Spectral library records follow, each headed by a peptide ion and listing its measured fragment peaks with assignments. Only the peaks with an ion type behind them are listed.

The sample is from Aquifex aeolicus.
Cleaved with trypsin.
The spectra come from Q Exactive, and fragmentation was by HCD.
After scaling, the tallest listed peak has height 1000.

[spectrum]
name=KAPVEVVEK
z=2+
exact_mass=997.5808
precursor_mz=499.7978
Mass,Int.,assignment
169.097,11,AP internal
169.134,114,PV-CO internal
182.129,57,b2-H2O
183.113,83,b2-NH3
197.128,91,PV internal
200.139,140,b2
201.124,13,VE-CO internal
229.118,34,VE internal
258.145,74,y2-H2O
268.164,12,APV internal
276.155,83,y2
326.171,145,PVE internal
328.186,21,VEV internal
375.224,91,y3
379.233,13,b4-NH3
400.232,595,y7 2+
425.239,237,PVEV internal
435.750,18,y8 2+
457.230,19,EVVE internal
474.293,76,y4
491.287,73,parent-NH3 2+
508.278,12,b5-NH3
524.309,129,PVEVV internal
603.335,181,y5
624.371,45,b6
653.350,85,PVEVVE internal
695.443,15,a7
702.406,131,y6
723.442,39,b7
781.440,14,y7-H2O
799.457,1000,y7
852.479,42,b8
870.494,348,y8
Probability: 0.99